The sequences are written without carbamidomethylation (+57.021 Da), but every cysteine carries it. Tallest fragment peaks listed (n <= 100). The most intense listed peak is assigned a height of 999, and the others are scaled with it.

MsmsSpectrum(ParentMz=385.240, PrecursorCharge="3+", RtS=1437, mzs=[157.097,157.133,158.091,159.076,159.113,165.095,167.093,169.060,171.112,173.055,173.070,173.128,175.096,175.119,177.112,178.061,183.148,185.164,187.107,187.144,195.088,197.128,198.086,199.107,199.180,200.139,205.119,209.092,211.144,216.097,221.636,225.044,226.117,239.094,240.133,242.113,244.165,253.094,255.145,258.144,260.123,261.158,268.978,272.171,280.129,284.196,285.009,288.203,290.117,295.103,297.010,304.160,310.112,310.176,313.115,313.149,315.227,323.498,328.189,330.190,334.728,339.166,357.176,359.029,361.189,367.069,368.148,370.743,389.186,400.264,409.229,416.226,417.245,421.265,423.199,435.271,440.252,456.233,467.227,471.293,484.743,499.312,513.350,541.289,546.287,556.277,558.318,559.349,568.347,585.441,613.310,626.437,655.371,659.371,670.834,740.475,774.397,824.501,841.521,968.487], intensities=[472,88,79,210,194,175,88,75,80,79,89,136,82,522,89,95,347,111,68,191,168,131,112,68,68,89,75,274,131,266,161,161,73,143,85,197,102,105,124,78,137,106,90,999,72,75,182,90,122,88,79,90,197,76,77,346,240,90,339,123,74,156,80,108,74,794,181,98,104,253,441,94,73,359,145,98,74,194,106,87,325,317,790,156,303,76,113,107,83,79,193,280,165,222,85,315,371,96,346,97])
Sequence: GVGVTNILKPR (99%)
Modified residues: none
Formula: C51H92N16O14
Share of listed intensity explained: 30%
Backbone bonds with an ion: 8 of 10
Neutral mass: 1152.698 Da
Fragment assignments: y1+ = 175.119 | y2+ = 272.171 | y3+ = 400.264 | y4+ = 513.350 | y5+ = 626.437 | y6+ = 740.475 | y6++ = 370.743 | y7+ = 841.521 | y7++ = 421.265 | y9++ = 499.312 | b2+ = 157.097 | y1-NH3+ = 158.091 | y2-NH3+ = 255.145 | y7-NH3+ = 824.501 | GVT-H2O internal = 240.133 | GVT internal = 258.144

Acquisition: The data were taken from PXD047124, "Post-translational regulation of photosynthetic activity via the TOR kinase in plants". The sample originates from Nicotiana benthamiana. Experimental condition: material: leaf; treatment: biotin labelling; time: 2 h; extract: streptavidin enrichment of biotinylated proteins. The peptides come from proteins digested with trypsin. How were the spectra acquired? On Q Exactive, using HCD.